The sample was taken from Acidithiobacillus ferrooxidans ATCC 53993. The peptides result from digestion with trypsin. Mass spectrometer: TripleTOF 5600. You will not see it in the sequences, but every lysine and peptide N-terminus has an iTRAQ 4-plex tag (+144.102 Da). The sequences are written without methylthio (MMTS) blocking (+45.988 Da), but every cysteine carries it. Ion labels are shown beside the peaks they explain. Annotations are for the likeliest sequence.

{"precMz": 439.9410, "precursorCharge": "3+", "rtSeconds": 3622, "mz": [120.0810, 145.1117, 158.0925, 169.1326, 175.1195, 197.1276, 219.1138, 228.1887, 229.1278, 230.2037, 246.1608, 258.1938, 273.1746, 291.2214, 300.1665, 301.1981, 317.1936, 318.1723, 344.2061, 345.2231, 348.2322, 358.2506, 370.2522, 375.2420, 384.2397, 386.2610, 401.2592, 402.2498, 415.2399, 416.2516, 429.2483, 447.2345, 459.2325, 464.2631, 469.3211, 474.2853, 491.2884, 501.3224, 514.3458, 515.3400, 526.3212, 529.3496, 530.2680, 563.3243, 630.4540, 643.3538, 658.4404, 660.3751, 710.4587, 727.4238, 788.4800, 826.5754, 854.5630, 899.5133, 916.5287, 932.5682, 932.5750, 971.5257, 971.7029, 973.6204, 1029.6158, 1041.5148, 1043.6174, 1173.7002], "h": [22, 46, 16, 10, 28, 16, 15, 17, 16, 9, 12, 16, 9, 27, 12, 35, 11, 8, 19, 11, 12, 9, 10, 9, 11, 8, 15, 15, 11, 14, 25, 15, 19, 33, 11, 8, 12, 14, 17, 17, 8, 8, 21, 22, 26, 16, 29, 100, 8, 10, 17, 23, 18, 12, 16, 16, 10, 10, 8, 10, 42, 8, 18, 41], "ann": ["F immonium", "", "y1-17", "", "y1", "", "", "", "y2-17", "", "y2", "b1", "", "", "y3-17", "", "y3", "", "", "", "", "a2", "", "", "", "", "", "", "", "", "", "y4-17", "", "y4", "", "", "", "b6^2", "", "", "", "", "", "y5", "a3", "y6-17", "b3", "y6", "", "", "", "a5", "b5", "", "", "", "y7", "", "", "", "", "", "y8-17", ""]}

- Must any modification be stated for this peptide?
  No modifications to list.

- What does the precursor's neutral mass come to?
  1316.801 Da, which is the difference m/z − 1.00728 multiplied by 3.

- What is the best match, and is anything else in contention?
  LQKPVFAAR (prob. 0.99)

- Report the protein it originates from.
  Carboxysome shell carbonic anhydrase (csoS3, Q9X5Z3), residues 35 to 43.

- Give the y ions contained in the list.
  y1, y2, y3, y4, y5, y6 and y7.

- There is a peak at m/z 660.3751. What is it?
  m/z 660.3751: y6, the last 6 residues (PVFAAR), charge 1+.

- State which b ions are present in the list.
  b1, b3, b5 and b6.